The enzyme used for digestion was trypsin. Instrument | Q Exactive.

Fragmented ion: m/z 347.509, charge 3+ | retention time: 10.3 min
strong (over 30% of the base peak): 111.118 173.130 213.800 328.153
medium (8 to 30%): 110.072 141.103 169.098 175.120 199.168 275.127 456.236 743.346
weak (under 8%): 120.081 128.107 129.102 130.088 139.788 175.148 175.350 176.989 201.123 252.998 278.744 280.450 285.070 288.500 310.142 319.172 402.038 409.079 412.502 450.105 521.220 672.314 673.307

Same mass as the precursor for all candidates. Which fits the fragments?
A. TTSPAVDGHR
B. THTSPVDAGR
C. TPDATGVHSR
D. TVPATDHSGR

D; TVPATDHSGR. Series b and y, matched ions: 2 for A, 1 for B, 1 for C and 6 for D.

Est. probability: 0.99
Fragment ions:
mz,ion
175.120,y1
319.172,y3
456.236,y4
672.314,y6
743.346,y7
201.123,b2
173.130,a2
110.072,imm H